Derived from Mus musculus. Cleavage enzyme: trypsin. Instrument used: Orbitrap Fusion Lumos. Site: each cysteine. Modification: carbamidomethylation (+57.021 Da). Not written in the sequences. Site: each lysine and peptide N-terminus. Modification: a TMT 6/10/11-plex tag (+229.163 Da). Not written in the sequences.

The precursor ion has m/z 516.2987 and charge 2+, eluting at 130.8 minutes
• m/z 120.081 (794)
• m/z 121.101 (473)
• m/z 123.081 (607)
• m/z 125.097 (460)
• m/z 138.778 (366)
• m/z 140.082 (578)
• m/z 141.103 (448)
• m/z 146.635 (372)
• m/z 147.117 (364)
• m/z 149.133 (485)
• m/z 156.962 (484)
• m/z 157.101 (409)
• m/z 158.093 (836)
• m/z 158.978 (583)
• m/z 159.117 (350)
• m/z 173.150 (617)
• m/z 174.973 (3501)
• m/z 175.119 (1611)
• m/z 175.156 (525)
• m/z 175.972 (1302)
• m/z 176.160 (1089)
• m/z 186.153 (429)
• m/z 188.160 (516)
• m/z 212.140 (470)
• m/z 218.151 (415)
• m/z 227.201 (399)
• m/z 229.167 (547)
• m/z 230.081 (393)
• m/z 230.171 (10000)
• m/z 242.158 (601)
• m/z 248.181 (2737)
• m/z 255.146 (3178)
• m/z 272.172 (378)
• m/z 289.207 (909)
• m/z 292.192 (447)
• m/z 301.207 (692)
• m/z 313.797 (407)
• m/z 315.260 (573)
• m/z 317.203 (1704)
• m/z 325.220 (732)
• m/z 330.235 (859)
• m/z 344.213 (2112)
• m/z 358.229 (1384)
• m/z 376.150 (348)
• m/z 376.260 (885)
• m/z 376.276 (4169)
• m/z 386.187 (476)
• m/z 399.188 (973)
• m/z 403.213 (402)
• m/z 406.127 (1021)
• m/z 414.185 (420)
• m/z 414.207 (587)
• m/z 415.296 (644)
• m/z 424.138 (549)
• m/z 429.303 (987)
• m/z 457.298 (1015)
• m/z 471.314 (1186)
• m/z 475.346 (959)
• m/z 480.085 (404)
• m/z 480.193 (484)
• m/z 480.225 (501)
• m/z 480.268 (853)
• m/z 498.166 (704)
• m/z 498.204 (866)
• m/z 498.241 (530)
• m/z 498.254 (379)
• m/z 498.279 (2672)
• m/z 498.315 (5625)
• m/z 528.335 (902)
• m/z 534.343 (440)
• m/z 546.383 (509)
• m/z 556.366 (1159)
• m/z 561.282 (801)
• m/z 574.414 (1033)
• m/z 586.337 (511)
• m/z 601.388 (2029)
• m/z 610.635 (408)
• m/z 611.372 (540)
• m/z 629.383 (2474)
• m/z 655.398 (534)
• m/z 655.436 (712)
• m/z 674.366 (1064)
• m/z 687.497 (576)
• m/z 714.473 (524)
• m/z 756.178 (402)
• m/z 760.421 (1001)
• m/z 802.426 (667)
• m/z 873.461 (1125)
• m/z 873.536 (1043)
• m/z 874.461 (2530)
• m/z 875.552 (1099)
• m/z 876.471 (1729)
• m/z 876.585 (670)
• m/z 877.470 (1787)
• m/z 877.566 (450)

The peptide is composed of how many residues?
Residues: 7.

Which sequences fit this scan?
QLGTMPR
Confidence: firm, 99%

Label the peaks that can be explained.
- 158.093: y1-NH3
- 175.119: y1
- 230.171: whole tag
- 255.146: y2-NH3
- 272.172: y2
- 330.235: a1
- 358.229: b1
- 386.187: y3-NH3
- 403.213: y3
- 471.314: b2
- 528.335: b3
- 561.282: y5
- 601.388: a4
- 611.372: b4-H2O
- 629.383: b4
- 674.366: y6
- 760.421: b5

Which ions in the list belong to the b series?
b1, b2, b3, b4 and b5.